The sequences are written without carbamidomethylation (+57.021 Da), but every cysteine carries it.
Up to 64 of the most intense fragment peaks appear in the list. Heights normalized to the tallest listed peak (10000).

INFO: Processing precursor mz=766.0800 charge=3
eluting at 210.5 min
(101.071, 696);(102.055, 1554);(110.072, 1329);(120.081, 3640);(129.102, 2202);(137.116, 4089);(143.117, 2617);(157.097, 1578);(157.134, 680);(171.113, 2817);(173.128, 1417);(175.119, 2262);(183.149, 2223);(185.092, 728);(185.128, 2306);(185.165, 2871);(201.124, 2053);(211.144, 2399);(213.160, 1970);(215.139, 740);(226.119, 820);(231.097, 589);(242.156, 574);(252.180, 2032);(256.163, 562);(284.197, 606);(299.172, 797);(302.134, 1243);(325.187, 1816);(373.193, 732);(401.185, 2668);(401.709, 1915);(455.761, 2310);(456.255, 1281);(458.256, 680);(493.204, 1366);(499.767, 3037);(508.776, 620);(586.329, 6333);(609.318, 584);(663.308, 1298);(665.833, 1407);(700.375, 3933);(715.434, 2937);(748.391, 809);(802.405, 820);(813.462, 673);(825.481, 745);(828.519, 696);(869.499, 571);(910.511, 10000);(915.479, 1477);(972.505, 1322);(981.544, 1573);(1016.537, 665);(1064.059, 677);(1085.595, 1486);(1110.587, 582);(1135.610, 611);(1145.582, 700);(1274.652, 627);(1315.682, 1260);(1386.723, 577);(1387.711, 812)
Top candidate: VAPEEHPVLLTEAPLNPKAN(+0.98)R
Assignment confidence: almost certain
PTMs: deamidation on N20; Monoisotopic mass: 2295.2223 Da; Precursor mass error: -1.8 ppm; Matched intensity: 43%; Backbone bonds with an ion: 11 of 20; Precursor neutral mass: 2295.218 Da; Residues whose order the peaks leave open: V1-A2, P3-H6, P7-L9, P17-N20
Matched peaks: imm E at 102.055; imm H at 110.072; a2 at 143.117; b2 at 171.113; y1 at 175.119; TEA internal at 302.134; PLN internal at 325.187; y8++ at 455.761; PEEH internal at 493.204; y5 at 586.329; b6 at 663.308; y6 at 700.375; y7 at 813.462; y8 at 910.511; b9 at 972.505; y9 at 981.544; b10 at 1085.595; y10 at 1110.587; b12 at 1315.682; b13 at 1386.723

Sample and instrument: Sample: Homo sapiens. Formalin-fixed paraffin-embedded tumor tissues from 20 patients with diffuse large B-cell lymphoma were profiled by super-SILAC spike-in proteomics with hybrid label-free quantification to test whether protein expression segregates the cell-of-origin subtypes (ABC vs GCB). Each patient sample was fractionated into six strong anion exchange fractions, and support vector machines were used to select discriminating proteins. Conditions of this sample: material: formalin-fixed paraffin-embedded tumor tissue; clinical group: diffuse large B-cell lymphoma; mixed: patient tumor and super-SILAC cell line standard; extract: tryptic peptides, strong anion exchange fractionation. enzyme=trypsin. For these spectra the fragmentation method was HCD.